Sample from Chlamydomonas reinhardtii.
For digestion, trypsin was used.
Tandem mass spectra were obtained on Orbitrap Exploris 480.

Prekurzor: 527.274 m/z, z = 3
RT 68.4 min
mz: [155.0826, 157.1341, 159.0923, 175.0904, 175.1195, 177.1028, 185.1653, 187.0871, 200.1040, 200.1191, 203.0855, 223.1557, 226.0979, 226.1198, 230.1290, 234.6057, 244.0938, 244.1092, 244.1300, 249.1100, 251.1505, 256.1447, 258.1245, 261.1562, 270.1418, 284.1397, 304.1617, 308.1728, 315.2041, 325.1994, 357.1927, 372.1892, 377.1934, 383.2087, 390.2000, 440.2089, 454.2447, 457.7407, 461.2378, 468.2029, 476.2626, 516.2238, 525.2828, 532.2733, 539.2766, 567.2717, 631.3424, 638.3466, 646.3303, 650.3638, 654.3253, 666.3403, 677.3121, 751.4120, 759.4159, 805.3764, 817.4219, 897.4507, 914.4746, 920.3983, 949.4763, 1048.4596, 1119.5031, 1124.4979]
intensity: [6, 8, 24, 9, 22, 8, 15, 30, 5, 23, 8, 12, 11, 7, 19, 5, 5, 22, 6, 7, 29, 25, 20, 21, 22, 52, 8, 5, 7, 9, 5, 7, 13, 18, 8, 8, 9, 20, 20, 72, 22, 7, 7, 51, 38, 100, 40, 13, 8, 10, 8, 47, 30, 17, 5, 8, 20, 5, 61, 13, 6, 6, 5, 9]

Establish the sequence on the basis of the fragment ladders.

The precursor m/z of 527.274 at charge 3+ translates to a neutral mass of 1578.800 Da.

We read the y series from the C-terminus, starting from water plus a proton (19.018):
y2 261.1562: +242.1384 = maybe E + L/I, or K + N; order not shown
y3 390.2000: +129.0438 = E
y4 461.2378: +71.0378 = A
y5 532.2733: +71.0355 = A
y6 631.3424: +99.0691 = V
y7 817.4219: +186.0795 = W
y8 914.4746: +97.0527 = P
From: last y ion; to: whole peptide (MH+); difference: 665.33 = an unassigned stretch

The b series is read from the N-terminus and starts from a proton (1.007):
b2 251.1505: +250.1432 = maybe H + L/I; order not shown
b3 308.1728: +57.0223 = G
b4 468.2029: +160.0301 = C(+57.02)
b5 567.2717: +99.0688 = V
b6 666.3403: +99.0686 = V
b8 949.4763: +283.1360 = maybe P + W; order not shown

Partial sequence: {250.1432}GC(cam)VVPWVAAE{242.1384}.

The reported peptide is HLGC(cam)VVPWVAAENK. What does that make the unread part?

- HL: calculated 250.143, observed 250.1432
- NK: calculated 242.138, observed 242.1384
Total: 1578.798 Da calculated, 1578.800 Da from the precursor.

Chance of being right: 99%
Fragment matches:
- 261.16: y2
- 390.20: y3
- 461.24: y4
- 532.27: y5
- 631.34: y6
- 817.42: y7
- 914.47: y8
- 457.74: y8 2+
- 251.15: b2
- 308.17: b3
- 468.20: b4
- 234.61: b4 2+
- 567.27: b5
- 284.14: b5 2+
- 666.34: b6
- 949.48: b8
- 244.13: y2-NH3
- 372.19: y3-H2O
- 187.09: y3-NH3 2+
- 258.12: y5-NH3 2+
- 897.45: y8-NH3
- 223.16: a2
- 440.21: a4
- 539.28: a5
- 638.35: a6
- 244.09: int(EN)
- 357.19: int(WVA)
- 383.21: int(VPW)
- 454.24: int(PWVA)
- 525.28: int(PWVAA)
- 654.33: int(PWVAAE)
- 159.09: imm W